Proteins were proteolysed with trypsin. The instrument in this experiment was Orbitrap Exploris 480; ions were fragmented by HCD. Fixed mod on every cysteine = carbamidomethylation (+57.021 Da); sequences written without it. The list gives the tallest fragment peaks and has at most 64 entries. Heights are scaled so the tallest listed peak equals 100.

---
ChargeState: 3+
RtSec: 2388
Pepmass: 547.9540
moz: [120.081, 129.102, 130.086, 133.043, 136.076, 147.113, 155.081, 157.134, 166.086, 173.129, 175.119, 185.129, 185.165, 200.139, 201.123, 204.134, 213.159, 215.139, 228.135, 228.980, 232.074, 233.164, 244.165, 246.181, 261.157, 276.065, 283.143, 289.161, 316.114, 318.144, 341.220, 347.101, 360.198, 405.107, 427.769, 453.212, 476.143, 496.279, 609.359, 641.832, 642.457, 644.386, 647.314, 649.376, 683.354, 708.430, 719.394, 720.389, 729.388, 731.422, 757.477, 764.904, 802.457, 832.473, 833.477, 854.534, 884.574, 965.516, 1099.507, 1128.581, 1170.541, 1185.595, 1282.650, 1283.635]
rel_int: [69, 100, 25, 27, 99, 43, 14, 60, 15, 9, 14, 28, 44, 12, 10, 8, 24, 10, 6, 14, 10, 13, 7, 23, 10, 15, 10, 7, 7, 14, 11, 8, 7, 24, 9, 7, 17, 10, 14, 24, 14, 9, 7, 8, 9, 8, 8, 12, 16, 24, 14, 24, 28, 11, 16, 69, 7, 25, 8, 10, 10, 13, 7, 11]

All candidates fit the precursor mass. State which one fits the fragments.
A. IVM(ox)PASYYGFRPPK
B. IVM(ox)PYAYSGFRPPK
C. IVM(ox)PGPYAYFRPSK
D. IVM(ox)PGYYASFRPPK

Final answer: D, IVM(ox)PGYYASFRPPK. b and y ions matched in the spectrum: 9 for A, 9 for B, 7 for C and 13 for D.

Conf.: 99%
Interpreted peaks: 147.11: y1, 244.17: y2, 341.22: y3, 644.39: y5, 731.42: y6, 802.46: y7, 965.52: y8, 1128.58: y9, 1185.60: y10, 1282.65: y11, 641.83: y11++, 213.16: b2, 360.20: b3, 129.10: y1-H2O, 130.09: y1-NH3, 1283.64: b11-H2O, 185.17: a2, 318.14: PGY internal, 120.08: immonium F, 136.08: immonium Y